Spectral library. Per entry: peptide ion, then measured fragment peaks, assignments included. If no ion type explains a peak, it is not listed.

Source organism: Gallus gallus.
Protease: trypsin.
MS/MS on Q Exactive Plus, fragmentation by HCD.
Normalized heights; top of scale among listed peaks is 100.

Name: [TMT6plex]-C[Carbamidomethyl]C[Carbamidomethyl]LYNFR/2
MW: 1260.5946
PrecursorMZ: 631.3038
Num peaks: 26
112.09 18 R-NH3 immonium
120.08 35 F immonium
133.04 5 C(cam) immonium
136.08 71 Y immonium
158.09 31 y1-NH3
175.12 100 y1
230.17 92 intact tag
246.12 8 internal C[Carbamidomethyl]L-CO
274.12 6 internal C[Carbamidomethyl]L
278.11 10 internal YN
305.16 15 y2-NH3
322.19 15 y2
362.20 16 a1
390.20 20 b1
419.20 14 y3-NH3
522.23 13 a2
550.23 61 b2
599.29 9 y4
622.30 6 precursor-H2O++
622.79 9 precursor-NH3++
635.32 23 a3
663.31 78 b3
712.37 9 y5
826.38 28 b4
872.40 20 y6
940.42 38 b5
Posterior probability: 99%

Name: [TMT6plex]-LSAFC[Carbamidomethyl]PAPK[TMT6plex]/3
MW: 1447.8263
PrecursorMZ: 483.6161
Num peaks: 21
120.08 38 F immonium
133.04 30 C(cam) immonium
141.10 10 internal PA-CO
169.10 6 internal PA
230.17 27 intact tag
237.17 12 y2++
315.26 3 a1
329.13 2 internal C[Carbamidomethyl]PA
343.25 7 b1
376.27 28 y1
412.27 2 b2-H2O
430.29 10 b2
455.32 2 y2-H2O
473.33 100 y2
501.32 45 b3
544.37 6 y3
620.40 10 a4
641.42 10 y4
648.39 34 b4
780.43 11 a5
808.42 14 b5
Posterior probability: 99%

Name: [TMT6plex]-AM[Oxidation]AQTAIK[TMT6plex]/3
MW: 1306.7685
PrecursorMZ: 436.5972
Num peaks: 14
101.07 12 Q immonium
230.17 51 intact tag
301.21 18 b1
376.27 100 y1
448.24 32 b2
455.28 6 b3-CH4SO
489.36 44 y2
519.28 23 b3
560.40 15 y3
583.34 8 b4-CH4SO
647.34 8 b4
661.44 12 y4
730.38 6 b5-H2O
819.41 6 b6
Posterior probability: 99%

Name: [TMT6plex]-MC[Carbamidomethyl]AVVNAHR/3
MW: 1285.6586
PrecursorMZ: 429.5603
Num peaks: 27
110.07 37 H immonium
133.04 13 C(cam) immonium
157.11 6 y1-H2O
158.09 8 y1-NH3
175.12 56 y1
192.11 5 y3++
209.10 5 internal AH
230.17 27 intact tag
249.13 5 y4++
294.17 4 y2-H2O
295.15 12 y2-NH3
312.18 10 y2
333.21 4 a1
361.21 26 b1
366.19 4 y3-NH3
383.21 20 y3
480.23 18 y4-NH3
493.25 13 a2
497.26 61 y4
521.24 71 b2
564.28 40 a3
579.30 10 y5-NH3
592.28 100 b3
596.32 54 y5
663.35 10 a4
691.34 40 b4
695.39 6 y6
Posterior probability: 99%